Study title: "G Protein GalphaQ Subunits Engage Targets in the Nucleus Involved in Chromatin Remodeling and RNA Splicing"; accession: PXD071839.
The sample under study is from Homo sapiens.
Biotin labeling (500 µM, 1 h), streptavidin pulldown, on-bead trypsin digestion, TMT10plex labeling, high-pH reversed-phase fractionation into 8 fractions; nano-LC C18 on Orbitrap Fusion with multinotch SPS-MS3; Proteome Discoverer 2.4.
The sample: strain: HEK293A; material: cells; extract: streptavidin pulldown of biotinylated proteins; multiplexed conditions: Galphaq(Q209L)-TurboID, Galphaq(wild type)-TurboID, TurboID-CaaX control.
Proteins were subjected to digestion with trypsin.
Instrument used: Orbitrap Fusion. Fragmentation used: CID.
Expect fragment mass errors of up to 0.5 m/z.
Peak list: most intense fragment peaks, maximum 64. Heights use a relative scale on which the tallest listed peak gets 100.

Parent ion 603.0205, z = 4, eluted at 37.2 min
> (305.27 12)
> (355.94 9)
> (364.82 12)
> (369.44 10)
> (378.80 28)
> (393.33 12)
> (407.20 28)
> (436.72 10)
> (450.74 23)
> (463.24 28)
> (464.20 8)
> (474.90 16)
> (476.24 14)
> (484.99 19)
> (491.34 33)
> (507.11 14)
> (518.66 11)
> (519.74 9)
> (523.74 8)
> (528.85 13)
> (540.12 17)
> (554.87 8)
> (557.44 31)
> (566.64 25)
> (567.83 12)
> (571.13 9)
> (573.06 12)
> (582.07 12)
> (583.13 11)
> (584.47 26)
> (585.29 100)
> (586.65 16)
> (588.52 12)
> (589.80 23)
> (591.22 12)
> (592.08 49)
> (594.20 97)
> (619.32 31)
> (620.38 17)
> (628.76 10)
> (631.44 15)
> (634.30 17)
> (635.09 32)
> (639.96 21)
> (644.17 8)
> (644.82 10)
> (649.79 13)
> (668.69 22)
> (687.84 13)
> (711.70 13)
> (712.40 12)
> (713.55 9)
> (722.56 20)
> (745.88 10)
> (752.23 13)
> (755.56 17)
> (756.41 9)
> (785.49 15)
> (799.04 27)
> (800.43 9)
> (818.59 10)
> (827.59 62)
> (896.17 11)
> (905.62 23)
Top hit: [TMTpro]-GEQHGSSS[Dehydrated]GSSSSYGQHGSGSR [30%] / [TMTpro]-GEQHGSS[Dehydrated]SGSSSSYGQHGSGSR [25%] / [TMTpro]-GEQHGSSSGSS[Dehydrated]SSYGQHGSGSR [10%] / [TMTpro]-GEQHGSSSGS[Dehydrated]SSSYGQHGSGSR [10%]
Positional isomers that this scan does not fully resolve.
Peak labels, assuming the first: {"y5": 463.24, "y8 +GQH": 785.49, "y16(2+)": 755.56, "y17(2+) +S": 799.04, "y18(2+) +G": 827.59, "y19(2+) +H": 896.17, "b2 +[TMTpro]-GE": 491.34, "b3 +Q": 619.32, "b9(2+)": 557.44, "b12(2+) +SSS": 687.84, "b16(2+)": 905.62, "y5 M+1": 464.20}